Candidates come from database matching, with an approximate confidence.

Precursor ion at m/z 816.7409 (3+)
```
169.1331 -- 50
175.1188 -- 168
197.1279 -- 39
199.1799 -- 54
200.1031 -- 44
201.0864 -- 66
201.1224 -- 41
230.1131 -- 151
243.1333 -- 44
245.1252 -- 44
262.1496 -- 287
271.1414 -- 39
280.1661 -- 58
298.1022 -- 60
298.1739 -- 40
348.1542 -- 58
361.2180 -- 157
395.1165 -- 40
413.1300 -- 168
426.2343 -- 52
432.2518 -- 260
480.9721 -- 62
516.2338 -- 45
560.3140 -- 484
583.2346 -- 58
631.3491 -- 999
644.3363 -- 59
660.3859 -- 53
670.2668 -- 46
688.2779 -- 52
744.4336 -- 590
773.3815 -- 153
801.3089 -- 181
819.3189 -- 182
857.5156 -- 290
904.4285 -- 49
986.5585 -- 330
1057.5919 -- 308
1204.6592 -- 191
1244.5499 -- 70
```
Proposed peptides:
* EGEDLGSMPVTQFAELLAQAVSR (prob. 99%)
Molecular formula: C105H170N28O37S
Error: +0.3 ppm
Explained intensity: 93%
Bonds covered: 13 of 22
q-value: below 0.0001
Source protein: Threonine--tRNA ligase (thrS, Q9I099)
Location: 611-633
Taxon: Pseudomonas aeruginosa
Neutral mass: 2447.201 Da
Peak annotations: 169.1331 int(PV-CO), 175.1188 y1, 197.1279 int(PV), 200.1031 int(AQ), 201.0864 int(AE), 201.1224 int(VT), 230.1131 int(TQ), 243.1333 int(EL), 245.1252 y2-NH3, 262.1496 y2, 271.1414 int(AQA), 280.1661 int(PVT-H2O), 298.1022 b3-H2O, 298.1739 int(PVT), 348.1542 int(FAE), 361.2180 y3, 413.1300 b4-H2O, 426.2343 int(PVTQ), 432.2518 y4, 560.3140 y5, 583.2346 b6-H2O, 631.3491 y6, 644.3363 int(PVTQFA), 670.2668 b7-H2O, 688.2779 b7, 744.4336 y7, 801.3089 b8-H2O, 819.3189 b8, 857.5156 y8, 986.5585 y9, 1057.5919 y10, 1204.6592 y11, 1244.5499 b12

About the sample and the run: Source organism: Pseudomonas aeruginosa PAO1. Experimental condition: material: cells; medium: M9 minimal medium; time: 16 h (mid-log phase). The protease used was trypsin. Instrument = Q Exactive.